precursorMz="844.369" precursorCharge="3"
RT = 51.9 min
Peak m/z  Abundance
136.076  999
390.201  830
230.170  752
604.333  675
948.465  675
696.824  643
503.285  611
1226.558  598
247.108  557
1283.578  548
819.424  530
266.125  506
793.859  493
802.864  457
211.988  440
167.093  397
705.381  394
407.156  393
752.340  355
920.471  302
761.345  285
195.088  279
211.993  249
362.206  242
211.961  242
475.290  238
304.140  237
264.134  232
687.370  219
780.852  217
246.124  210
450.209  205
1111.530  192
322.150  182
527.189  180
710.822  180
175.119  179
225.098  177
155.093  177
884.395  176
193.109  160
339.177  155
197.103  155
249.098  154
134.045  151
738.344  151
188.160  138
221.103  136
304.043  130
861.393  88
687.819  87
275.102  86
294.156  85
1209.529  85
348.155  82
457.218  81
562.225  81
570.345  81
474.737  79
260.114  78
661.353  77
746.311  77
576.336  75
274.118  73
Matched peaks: 136.076 imm(Y), 390.201 b1, 230.170 tag ion, 604.333 b3, 948.465 b6, 503.285 b2, 1226.558 b8, 1283.578 b9, 819.424 b5, 266.125 internal HQ, 802.864 b12-18(2+), 167.093 internal GH-28, 705.381 b4, 407.156 y3-18, 752.340 b11-18(2+), 920.471 a6, 761.345 b11(2+), 195.088 internal GH, 362.206 a1, 475.290 a2, 304.140 internal PSH-18, 687.370 b4-18, 450.209 internal PSHQ, 1111.530 b7, 322.150 internal PSH, 710.822 b10(2+), 225.098 internal SH, 884.395 b13-18(2+), 197.103 internal SH-28, 134.045 y1, 1209.529 b8-17, 348.155 internal YPS, 562.225 y4, 746.311 y6, 576.336 a3
Ranked matches:
  (+229.16)-C(+57.02)LTTNEYDGHTTYPSHQYD: 0.99
Chemical formula: C106[13C]4H156N27[15N]O39S
Cleavages seen: 14 of 18
Protein: Flavin reductase (NADPH) (Blvrb, Q923D2)
Position in protein: 188-206
Taxon: Mus musculus
Observed mass: 2530.085 Da
Residues whose order the peaks leave open: T12-Y13, P14-S15, H16-Y18

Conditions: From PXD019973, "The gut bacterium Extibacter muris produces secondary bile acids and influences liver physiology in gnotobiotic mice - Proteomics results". The biological source of the sample is Mus musculus. Sample conditions: material: liver. The peptides result from digestion with trypsin. For these measurements the instrument was Q Exactive HF.